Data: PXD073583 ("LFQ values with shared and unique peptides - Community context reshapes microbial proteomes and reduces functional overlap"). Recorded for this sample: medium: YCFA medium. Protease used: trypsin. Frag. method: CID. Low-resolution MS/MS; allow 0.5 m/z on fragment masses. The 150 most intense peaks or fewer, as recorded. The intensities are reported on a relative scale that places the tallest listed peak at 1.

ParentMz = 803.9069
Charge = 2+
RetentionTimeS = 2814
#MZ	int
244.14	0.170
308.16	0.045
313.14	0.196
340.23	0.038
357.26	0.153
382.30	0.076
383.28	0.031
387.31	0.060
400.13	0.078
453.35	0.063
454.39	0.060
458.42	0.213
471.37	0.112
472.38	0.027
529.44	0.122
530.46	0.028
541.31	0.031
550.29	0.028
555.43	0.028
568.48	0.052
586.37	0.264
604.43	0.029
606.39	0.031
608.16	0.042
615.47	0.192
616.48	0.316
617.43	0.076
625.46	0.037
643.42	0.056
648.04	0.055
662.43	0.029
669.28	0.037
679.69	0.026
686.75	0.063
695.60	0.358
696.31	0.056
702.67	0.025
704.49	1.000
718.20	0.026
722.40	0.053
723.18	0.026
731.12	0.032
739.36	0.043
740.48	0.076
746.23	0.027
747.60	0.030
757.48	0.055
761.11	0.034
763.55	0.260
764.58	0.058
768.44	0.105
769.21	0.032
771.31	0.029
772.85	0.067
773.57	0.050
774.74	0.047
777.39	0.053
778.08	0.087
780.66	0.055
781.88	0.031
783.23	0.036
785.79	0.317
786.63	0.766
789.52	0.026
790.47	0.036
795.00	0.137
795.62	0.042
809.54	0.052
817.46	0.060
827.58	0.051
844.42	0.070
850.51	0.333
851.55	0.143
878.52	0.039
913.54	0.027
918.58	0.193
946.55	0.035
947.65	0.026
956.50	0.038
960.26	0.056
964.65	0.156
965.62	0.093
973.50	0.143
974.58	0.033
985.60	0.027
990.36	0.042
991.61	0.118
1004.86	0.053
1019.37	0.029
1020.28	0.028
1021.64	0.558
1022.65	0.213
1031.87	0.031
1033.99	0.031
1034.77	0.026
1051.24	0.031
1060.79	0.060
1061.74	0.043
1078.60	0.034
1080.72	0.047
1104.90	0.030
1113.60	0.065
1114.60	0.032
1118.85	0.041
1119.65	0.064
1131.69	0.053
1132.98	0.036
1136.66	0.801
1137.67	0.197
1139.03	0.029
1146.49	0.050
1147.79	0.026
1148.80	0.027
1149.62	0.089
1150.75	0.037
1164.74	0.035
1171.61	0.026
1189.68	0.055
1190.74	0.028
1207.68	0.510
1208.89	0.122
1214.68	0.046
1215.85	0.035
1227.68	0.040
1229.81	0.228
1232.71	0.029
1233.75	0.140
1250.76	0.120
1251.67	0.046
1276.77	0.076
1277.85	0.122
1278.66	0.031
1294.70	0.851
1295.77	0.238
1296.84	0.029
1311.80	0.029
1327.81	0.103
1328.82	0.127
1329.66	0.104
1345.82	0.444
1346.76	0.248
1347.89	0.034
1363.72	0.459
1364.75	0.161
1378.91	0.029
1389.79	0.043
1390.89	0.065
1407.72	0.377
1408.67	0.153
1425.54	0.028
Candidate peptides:
1. AQLSADGNSFSATLPK	99%
Modifications: none
Elemental formula: C69H111N19O25
Theoretical neutral mass: 1605.7999 Da
Error: -0.4 ppm
Intensity explained: 62%
Precursor neutral mass: 1605.799 Da
Residues the ladder does not order: P15-K16
Fragment assignments: y2 = 244.14, b3 = 313.14, y3 = 357.26, b4-H2O = 382.30, b5-H2O = 453.35, y4 = 458.42, b5 = 471.37, b5 M+1 = 472.38, y5 = 529.44, y5 M+1 = 530.46, b6 = 586.37, a7 = 615.47, y6 = 616.48, y6 M+1 = 617.43, b7-H2O = 625.46, b7 = 643.42, y14-H2O²⁺ = 695.60, y14²⁺ = 704.49, b8-NH3 = 740.48, b8 = 757.48, y7 = 763.55, y7 M+1 = 764.58, y15²⁺ = 768.44, precursor-H2O²⁺ = 795.00, b9 = 844.42, y8 = 850.51, y8 M+1 = 851.55, y9-H2O = 946.55, y9 = 964.65, y9 M+1 = 965.62, b10-H2O = 973.50, b10 = 991.61, y10 = 1021.64, y10 M+1 = 1022.65, b11 = 1078.60, y11-NH3 = 1119.65, y11 = 1136.66, y11 M+1 = 1137.67, b12 = 1149.62, b12 M+1 = 1150.75, y12-H2O = 1189.68, y12-H2O M+1 = 1190.74, y12 = 1207.68, b13-H2O = 1232.71, b13 = 1250.76, b13 M+1 = 1251.67, y13-H2O = 1276.77, y13 = 1294.70, y13 M+1 = 1295.77, b14 = 1363.72, b14 M+1 = 1364.75, y14-H2O = 1389.79, y14 = 1407.72, y14 M+1 = 1408.67